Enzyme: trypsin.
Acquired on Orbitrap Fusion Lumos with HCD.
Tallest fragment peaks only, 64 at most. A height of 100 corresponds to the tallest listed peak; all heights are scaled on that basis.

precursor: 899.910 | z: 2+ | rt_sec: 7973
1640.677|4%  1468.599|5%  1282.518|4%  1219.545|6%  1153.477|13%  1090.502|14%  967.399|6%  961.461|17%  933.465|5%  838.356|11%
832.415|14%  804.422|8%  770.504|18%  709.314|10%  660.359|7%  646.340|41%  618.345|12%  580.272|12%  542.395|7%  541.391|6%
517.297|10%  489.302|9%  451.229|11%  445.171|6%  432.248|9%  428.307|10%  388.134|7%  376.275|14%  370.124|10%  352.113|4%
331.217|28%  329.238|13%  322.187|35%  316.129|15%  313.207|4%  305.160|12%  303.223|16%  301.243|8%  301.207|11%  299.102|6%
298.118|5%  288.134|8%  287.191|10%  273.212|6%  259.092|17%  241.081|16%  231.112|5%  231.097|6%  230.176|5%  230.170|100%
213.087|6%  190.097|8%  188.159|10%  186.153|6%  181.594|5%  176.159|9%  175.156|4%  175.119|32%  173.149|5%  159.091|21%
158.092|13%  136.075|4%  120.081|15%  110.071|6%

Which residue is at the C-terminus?
Arginine, i.e. R.

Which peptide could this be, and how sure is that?
[+229.1629]-TWEWEEEEEFR [99%]

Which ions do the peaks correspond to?
F immonium (120.081), y1-NH3 (158.092), W immonium (159.091), y1 (175.119), tag ion (230.170), int(EE-CO) (231.097), int(EE-H2O) (241.081), int(EE) (259.092), int(WE-CO) (288.134), int(WE-H2O) (298.118), a1 (303.223), y2-NH3 (305.160), int(WE) (316.129), y2 (322.187), b1 (331.217), int(EEE-H2O) (370.124), int(EEE) (388.134), int(EWE) (445.171), y3 (451.229), a2 (489.302), b2 (517.297), y4 (580.272), a3 (618.345), b3 (646.340), y5 (709.314), a4 (804.422), b4 (832.415), y6 (838.356), a5 (933.465), b5 (961.461), y7 (967.399), b6 (1090.502), y8 (1153.477), b7 (1219.545), y9 (1282.518), y10 (1468.599)

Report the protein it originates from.
Apolipoprotein B receptor (A0A8D1HFN7), residues 241 to 251 (other genes whose proteins hold it: 21).